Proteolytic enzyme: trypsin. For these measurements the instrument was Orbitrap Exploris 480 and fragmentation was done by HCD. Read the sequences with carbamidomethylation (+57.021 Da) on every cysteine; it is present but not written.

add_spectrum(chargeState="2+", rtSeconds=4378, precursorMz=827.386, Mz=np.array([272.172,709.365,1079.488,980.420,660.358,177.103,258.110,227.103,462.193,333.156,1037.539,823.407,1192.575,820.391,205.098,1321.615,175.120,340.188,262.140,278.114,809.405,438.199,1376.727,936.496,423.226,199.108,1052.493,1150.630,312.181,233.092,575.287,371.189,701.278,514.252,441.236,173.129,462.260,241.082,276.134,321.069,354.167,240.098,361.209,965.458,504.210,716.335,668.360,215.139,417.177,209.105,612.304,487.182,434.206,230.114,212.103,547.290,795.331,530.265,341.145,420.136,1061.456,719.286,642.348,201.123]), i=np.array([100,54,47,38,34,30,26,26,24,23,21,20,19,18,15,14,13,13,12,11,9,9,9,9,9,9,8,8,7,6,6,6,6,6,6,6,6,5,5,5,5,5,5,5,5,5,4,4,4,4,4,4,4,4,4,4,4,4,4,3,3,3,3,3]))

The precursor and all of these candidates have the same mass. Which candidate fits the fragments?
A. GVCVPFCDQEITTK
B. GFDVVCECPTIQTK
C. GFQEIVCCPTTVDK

Option C, GFQEIVCCPTTVDK. Matched b and y ions stand at 0 for A, 1 for B and 12 for C.

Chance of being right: 99%
Peak identities: a2 (177.103) | b2 (205.098) | y2 (262.140) | b3 (333.156) | y3 (361.209) | internal-VCC (420.136) | y4 (462.260) | internal-PTTVD (514.252) | a5 (547.290) | b5 (575.287) | y6-18 (642.348) | y6 (660.358) | y12-18(2+) (716.335) | y7 (820.391) | y8 (980.420) | y9 (1079.488) | y10 (1192.575) | y11 (1321.615)